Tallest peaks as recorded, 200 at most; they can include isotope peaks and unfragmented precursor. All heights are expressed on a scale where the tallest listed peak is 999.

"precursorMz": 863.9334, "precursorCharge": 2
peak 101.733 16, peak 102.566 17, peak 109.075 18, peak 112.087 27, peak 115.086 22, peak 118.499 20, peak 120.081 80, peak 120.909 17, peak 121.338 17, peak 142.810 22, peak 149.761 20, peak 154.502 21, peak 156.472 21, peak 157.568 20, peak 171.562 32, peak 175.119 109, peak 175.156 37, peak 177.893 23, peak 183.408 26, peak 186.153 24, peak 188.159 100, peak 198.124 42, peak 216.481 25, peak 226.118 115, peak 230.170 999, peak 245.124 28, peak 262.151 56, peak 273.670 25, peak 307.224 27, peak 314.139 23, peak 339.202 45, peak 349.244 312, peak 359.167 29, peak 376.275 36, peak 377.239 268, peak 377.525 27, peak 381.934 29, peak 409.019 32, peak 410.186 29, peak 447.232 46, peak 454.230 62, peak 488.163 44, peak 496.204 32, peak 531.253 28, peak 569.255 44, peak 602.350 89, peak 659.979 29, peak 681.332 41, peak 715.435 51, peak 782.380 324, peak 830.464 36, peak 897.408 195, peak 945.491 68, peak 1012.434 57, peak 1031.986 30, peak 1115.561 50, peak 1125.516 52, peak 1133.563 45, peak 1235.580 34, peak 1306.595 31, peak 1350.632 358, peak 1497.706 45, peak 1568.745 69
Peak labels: 175.119 -> y1 +R; 262.151 -> y2 +S; 447.232 -> y4 +AN; 681.332 -> y6 +SF; 782.380 -> y7 +T; 897.408 -> y8 +D; 1012.434 -> y9 +D; 1125.516 -> y10 +L; 1350.632 -> y12 +PQ; 377.239 -> b1 +[+229.1629]-F; 602.350 -> b3 +PQ; 715.435 -> b4 +L; 830.464 -> b5 +D; 945.491 -> b6 +D; 1133.563 -> b8 +TS; 245.124 -> y2-17; 359.167 -> y3-17; 1115.561 -> b8-18; 349.244 -> a1; 198.124 -> internal-PQ-28; 226.118 -> internal-PQ; 339.202 -> internal-PQL; 454.230 -> internal-PQLD; 569.255 -> internal-PQLDD; 112.087 -> Imm-R-17; 120.081 -> Imm-F; 230.170 -> whole tag
Assignment: [+229.1629]-FPQLDDTSFANSR - 0.99
Calculated mass: 1725.8525 Da; Precursor error: -0.1 ppm; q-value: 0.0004; Source protein: Fatty acid synthase (Fasn, P19096); Location: 1705-1717; Taxon: Mus musculus; Observed mass: 1725.852 Da; Order taken from the database: P2-Q3, A10-N11

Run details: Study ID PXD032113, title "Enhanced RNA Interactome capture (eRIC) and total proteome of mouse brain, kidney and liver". The origin of the sample is Mus musculus. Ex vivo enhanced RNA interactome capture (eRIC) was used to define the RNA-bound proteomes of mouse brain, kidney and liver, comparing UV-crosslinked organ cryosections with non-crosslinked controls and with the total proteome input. Experimental condition: strain: C57BL/6J; genotype: wild type. The peptides result from digestion with trypsin. Measurements were performed with Orbitrap Fusion Lumos as the instrument.